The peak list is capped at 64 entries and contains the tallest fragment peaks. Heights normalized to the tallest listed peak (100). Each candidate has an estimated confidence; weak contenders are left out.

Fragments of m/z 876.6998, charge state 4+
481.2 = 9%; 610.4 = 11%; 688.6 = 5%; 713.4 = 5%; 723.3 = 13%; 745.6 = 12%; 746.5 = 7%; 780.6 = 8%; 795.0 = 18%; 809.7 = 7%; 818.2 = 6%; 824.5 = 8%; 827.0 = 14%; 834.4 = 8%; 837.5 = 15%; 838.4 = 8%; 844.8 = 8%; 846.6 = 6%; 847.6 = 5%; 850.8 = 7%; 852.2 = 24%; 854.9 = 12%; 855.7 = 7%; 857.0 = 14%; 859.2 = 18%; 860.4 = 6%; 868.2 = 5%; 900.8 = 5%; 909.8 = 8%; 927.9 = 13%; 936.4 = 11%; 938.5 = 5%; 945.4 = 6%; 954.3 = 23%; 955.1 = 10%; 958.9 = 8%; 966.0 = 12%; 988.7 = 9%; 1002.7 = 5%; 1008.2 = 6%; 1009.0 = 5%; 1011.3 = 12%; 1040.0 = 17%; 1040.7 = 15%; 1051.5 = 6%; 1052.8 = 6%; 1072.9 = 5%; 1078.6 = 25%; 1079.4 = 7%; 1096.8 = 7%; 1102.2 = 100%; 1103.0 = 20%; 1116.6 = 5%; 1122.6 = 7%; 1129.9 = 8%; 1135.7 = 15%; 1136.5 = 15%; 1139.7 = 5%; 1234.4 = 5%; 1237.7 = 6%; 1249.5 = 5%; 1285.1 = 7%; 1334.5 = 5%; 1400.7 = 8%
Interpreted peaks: y4 at 481.2, y5 at 610.4, y6 at 723.3, y7 at 837.5, y8 at 936.4, y9 at 1051.5, y10 at 1122.6, y11 at 1237.7, y12 at 1400.7, y17^2 at 958.9, y26^3 at 954.3, y29^3 at 1040.0, y31^3 at 1102.2, y32^3 at 1135.7, b9 at 852.2, b15^2 at 745.6, b17^2 at 859.2, b20^2 at 988.7, b21^2 at 1052.8, b25^3 at 857.0, b27^3 at 927.9, b9-18 at 834.4, b16^2 or b23^3 at 795.0, y7+i at 838.4
Best match: VTADSGIHARPATVLVQTASKYDADVNLEYNGK
Match confidence: very strong, 99%
Modified residues: none
Elemental formula: C152H243N43O52
Monoisotopic mass: 3502.7692 Da
Precursor error: +0.2 ppm
Bonds covered: 18 of 32
Precursor neutral mass: 3502.770 Da

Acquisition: The material is from Bacillus subtilis subsp. subtilis str. 168. Experimental condition: strain: 168 trp+; material: cells; extract: Lys-C digest; method: LTQ Orbitrap Elite, CID. The data were collected using CID fragmentation. Fragment masses are of low resolution, good to about 0.5 m/z.